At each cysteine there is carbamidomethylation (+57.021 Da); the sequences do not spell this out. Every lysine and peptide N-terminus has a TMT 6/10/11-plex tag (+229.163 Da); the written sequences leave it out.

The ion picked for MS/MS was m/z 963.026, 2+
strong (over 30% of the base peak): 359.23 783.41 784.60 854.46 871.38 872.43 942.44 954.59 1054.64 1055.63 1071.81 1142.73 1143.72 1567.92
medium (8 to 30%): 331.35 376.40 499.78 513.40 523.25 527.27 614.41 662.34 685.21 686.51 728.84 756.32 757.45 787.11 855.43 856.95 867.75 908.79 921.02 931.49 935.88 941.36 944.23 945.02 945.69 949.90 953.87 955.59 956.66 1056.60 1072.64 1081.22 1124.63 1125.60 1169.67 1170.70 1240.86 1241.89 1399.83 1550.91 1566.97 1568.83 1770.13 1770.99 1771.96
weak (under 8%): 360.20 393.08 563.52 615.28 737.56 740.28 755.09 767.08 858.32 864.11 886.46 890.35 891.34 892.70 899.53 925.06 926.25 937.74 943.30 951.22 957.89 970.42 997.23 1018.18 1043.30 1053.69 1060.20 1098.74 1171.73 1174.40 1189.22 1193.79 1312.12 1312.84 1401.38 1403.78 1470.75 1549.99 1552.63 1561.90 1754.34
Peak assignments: a1 331.35 | b1 359.23 | b1 iso1 360.20 | y1 376.40 | y2 523.25 | b3 527.27 | b4 614.41 | b4 iso1 615.28 | b5 685.21 | y3 686.51 | b6 756.32 | y4 783.41 | y5 854.46 | b7 871.38 | b7 iso1 872.43 | p-H2O++ 953.87 | b8 970.42 | b9-H2O 1053.69 | y7 1054.64 | b9 1071.81 | b9 iso1 1072.64 | b10-H2O 1124.63 | b10-H2O iso1 1125.60 | b10 1142.73 | y8 1169.67 | y9 1240.86 | y13 1566.97
Rank 1: EPASAADVTAPYFK
Assignment confidence: 0.99
Chemical formula: C83[13C]8H139N17[15N]2O26 | Calculated monoisotopic mass: 1924.0348 Da | Intensity explained: 39% | Protein match: S-adenosylmethionine-dependent methyltransferase (PAPYR_994, A0ABQ8UTB0) | Protein positions: 264-277 | Measured neutral mass: 1924.037 Da

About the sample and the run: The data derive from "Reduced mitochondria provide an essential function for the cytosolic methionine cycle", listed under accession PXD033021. Organism(s): Paratrimastix pyriformis. Recorded for this sample: material: cells; tmt channels: differential centrifugation subcellular fractions (LOPIT). The enzyme used for digestion was trypsin. Precursors were fragmented using CID; instrument: Orbitrap Fusion. Low-resolution MS/MS; allow 0.5 m/z on fragment masses.